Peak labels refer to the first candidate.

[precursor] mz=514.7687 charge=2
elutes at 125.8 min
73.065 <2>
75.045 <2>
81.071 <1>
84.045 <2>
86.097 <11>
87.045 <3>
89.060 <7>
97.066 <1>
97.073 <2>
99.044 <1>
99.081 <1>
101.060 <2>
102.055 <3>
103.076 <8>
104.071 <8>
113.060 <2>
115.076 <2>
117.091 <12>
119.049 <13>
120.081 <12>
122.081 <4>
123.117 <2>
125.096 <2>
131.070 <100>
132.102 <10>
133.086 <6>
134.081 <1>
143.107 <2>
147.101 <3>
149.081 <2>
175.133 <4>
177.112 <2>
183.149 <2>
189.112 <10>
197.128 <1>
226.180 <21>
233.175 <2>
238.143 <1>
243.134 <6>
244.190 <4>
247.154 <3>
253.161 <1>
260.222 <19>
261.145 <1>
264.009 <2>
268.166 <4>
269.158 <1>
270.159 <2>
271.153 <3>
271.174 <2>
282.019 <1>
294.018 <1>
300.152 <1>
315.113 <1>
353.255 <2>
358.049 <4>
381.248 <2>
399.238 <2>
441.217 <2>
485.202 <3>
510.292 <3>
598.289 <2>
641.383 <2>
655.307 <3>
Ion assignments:
mz,ion
84.045,a1
86.097,L/I immonium
102.055,E immonium
120.081,F immonium
132.102,y1
243.134,y2-H2O
261.145,y2
485.202,b4
598.289,b5
641.383,y6
655.307,b6
Assignment: (-17.03)-QEFPLGIEL, probability 60%; alternatively LADSGPGGLEL, probability 15%; alternatively TGDPNLGLEL, probability 10%
The evidence is split between these peptides.
Precursor neutral mass: 1027.523 Da

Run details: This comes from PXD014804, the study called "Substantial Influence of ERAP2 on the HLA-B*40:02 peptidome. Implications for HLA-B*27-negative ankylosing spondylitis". Sample from Homo sapiens. Sample conditions: strain: HMy2.C1R transfected with HLA-B*40:02; material: B lymphoblastoid cells; extract: HLA class I-bound peptides (W6/32 immunoaffinity, acid elution). Protease: none. Spectra were acquired by HCD fragmentation; the instrument was Q Exactive.